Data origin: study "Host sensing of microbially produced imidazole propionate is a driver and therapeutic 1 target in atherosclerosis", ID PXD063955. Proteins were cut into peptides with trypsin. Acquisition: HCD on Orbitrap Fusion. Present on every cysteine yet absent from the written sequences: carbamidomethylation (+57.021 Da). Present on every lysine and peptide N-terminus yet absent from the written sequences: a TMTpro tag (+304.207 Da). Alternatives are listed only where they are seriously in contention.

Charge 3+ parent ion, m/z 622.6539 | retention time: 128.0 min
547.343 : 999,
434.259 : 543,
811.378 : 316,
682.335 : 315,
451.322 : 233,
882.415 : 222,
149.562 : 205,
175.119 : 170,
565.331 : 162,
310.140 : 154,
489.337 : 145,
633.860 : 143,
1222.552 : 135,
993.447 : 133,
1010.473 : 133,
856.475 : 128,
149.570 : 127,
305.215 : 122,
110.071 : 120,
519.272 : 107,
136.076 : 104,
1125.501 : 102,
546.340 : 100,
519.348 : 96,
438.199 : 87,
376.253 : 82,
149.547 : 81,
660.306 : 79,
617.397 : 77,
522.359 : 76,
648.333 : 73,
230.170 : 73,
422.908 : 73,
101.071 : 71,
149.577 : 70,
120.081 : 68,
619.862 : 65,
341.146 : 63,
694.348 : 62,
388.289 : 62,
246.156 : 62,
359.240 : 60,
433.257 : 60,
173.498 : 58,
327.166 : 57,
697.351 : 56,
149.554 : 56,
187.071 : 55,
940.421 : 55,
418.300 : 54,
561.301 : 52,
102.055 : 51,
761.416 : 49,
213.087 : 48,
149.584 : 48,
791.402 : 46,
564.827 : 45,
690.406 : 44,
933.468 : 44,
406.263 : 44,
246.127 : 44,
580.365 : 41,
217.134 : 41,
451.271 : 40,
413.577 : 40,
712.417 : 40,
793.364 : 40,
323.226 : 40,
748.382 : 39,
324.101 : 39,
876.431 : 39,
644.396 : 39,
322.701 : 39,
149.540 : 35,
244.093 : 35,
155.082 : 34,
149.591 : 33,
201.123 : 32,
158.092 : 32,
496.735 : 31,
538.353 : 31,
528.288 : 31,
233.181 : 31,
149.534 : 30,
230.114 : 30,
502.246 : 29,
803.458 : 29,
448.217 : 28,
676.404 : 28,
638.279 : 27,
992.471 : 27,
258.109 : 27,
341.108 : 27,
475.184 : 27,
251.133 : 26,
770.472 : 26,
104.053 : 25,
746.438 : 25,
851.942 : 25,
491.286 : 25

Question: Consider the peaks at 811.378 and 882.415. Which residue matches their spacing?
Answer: The residue mass of alanine (A) is 71.037, which matches the gap of 71.037.

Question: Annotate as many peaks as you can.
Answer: y1 +R (175.12); y2 +A (246.16); y3 +I (359.24); y4 +C (519.27); y5 +Y (682.34); y6 +E (811.38); y7 +A (882.42); y8 +Q (1010.47); y9 +D (1125.50); y10 +P (1222.55); y11^2+ +P (660.31); b1 +E (434.26); b2 +L (547.34); b3 +P (644.40); b5 +PD (856.48); y1-NH3 (158.09); y4-NH3 (502.25); y6-H2O (793.36); y8-H2O (992.47); y8-NH3 (993.45); y8-H2O^2+ (496.74); a1 (406.26); a2 (519.35); int(PD) (213.09); int(DQ) (244.09); int(PPD) (310.14); int(YC) (324.10); int(PDQ) (341.15); int(PPDQ) (438.20); int(PPDQAE) (638.28); imm Q (101.07); imm E (102.06); imm Y (136.08); tag ion (305.22)

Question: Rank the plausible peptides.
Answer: ELPPDQAEYCIAR
Est. probability: 0.99